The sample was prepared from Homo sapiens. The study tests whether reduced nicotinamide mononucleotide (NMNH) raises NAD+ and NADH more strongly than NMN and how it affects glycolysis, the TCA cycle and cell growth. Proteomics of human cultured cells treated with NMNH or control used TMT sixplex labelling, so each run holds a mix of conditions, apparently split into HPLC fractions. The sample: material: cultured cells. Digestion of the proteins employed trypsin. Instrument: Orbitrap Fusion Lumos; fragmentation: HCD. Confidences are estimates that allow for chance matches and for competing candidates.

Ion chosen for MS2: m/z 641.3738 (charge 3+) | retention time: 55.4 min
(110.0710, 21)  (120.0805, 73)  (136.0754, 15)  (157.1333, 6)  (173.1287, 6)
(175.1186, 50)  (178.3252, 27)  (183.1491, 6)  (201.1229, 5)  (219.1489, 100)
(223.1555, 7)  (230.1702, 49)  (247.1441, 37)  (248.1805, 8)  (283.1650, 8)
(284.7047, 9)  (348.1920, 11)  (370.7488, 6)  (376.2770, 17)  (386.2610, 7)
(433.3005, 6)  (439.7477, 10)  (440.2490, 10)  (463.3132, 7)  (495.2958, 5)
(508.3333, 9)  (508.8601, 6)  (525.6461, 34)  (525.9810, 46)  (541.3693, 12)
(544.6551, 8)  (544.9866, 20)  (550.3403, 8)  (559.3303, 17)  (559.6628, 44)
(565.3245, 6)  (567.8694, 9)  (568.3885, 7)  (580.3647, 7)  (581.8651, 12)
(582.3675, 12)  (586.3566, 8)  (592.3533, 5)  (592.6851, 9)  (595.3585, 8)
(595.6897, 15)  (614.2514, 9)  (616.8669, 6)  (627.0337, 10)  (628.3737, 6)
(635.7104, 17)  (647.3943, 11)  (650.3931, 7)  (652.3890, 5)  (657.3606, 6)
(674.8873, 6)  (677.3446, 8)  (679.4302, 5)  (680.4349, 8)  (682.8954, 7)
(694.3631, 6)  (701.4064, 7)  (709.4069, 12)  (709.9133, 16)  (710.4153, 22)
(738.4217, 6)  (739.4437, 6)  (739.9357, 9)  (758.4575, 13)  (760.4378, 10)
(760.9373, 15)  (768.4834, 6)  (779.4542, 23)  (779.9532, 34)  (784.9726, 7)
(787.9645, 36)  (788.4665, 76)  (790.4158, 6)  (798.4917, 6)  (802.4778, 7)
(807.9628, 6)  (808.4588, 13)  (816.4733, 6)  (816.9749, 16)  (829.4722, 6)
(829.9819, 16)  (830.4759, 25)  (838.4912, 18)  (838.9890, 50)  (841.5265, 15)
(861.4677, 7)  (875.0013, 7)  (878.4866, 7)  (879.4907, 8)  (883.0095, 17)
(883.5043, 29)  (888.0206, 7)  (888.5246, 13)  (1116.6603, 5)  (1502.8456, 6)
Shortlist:
  FVTPLK(tmt)EALEAYRR (confidence 0.99)
Mods: a TMT 6/10/11-plex tag on K6 | Calculated monoisotopic mass: 1921.0988 Da | Intensity explained: 45% | Bond coverage: 9 of 13 | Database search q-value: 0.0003 | Taxon: Homo sapiens | Measured neutral mass: 1921.100 Da | Order not fixed by the main ion series: K6-E7, A8-L9, A11-R13
Interpreted peaks: 120.0805 imm(F); 136.0754 imm(Y); 175.1186 y1; 219.1489 a2; 230.1702 tag ion; 247.1441 b2; 283.1650 y4²⁺; 348.1920 b3; 439.7477 y7²⁺; 440.2490 y7²⁺ iso1; 525.6461 y11³⁺; 525.9810 y11³⁺ iso1; 559.3303 y12³⁺; 565.3245 y4; 592.3533 y13³⁺; 592.6851 y13³⁺ iso1; 677.3446 y5-NH3; 682.8954 y9²⁺; 694.3631 y5; 739.4437 y10²⁺; 768.4834 int. PLK(tmt)EA; 779.4542 y11-NH3²⁺; 779.9532 y11-NH3²⁺ iso1; 787.9645 y11²⁺; 790.4158 y6-NH3; 829.4722 y12-H2O²⁺; 829.9819 y12-NH3²⁺; 838.4912 y12²⁺; 861.4677 y7-NH3; 878.4866 y7; 888.0206 y13²⁺; 888.5246 y13²⁺ iso1